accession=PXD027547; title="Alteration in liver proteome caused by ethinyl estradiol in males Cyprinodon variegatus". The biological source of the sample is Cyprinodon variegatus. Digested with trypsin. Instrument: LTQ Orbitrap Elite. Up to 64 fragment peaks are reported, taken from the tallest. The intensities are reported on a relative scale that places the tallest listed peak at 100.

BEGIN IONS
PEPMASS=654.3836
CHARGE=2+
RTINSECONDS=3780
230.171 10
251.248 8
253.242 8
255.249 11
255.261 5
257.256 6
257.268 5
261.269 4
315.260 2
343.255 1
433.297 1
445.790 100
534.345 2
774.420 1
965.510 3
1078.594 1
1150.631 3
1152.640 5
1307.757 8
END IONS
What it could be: {"[+229.1629]-IGGSTETGK[+229.1629]": 0.90}
PTMs: a TMT 6/10/11-plex tag on the N-terminus and a TMT 6/10/11-plex tag on K9 | Molecular formula: C50[13C]8H100N12[15N]2O19 | Calculated mass: 1306.7498 Da | Error: +2.2 ppm | Explained intensity: 15% | Bonds covered: 3 of 8 | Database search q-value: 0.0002 | Observed mass: 1306.753 Da | Order not shown by the fragments: G2-E6, G8-K9
Peak assignments:
433.30	y2
534.35	y3
965.51	y8
343.26	b1
774.42	b6
315.26	a1
1307.76	precursor
230.17	whole tag